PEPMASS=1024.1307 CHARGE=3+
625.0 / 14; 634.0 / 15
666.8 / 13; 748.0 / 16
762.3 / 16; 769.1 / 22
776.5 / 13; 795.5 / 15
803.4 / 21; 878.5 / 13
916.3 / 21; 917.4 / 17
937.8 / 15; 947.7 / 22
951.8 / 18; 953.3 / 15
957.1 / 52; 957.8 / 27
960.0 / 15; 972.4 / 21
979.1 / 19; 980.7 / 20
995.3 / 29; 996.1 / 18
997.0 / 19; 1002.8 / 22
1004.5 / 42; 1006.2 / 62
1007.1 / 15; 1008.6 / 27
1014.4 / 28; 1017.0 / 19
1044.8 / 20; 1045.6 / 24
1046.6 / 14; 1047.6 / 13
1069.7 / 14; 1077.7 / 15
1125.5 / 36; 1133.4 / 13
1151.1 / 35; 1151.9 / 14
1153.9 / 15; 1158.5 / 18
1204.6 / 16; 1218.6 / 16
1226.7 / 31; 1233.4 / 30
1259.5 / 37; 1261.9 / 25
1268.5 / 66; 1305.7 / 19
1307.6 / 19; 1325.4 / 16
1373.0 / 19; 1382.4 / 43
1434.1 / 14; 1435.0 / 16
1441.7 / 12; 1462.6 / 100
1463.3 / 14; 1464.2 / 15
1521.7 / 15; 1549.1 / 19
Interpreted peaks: {"b8-H2O": 803.4, "b9": 878.5, "y7": 916.3, "b18^2": 957.1, "y16^2 or b19-H2O^2": 1004.5, "y8": 1045.6, "y8 13C": 1046.6, "y19^2": 1125.5, "y9": 1158.5, "y21^2": 1226.7, "b22^2": 1233.4, "b23-H2O^2": 1259.5, "y22^2": 1261.9, "b23^2": 1268.5, "y10": 1305.7, "b25^2": 1382.4, "b26^2": 1462.6, "b15": 1521.7}
ID: GVYDLADSGEGEKTVDEM(+15.99)IEFYADLC(+57.02)K
Reliability: very strong, 99%
Could also be: n/a
Precursor error: +7.5 ppm | Share of listed intensity explained: 41% | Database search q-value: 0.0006 | Protein: Enolase (eno, A0A2T5IN80) | Location: 254-280 | Observed mass: 3069.370 Da

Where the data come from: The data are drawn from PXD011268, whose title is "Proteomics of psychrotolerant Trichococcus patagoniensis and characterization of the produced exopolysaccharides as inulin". The sample was obtained from Trichococcus patagoniensis. Sample details: strain: DSM 18806T; material: cells; treatment: growth at 0 °C; extract: French press lysate, in-gel tryptic digest; fraction: gel slice c. Cleaved with trypsin. Instrument and fragmentation method: LTQ Orbitrap, CID. Expect fragment mass errors of up to 0.5 m/z.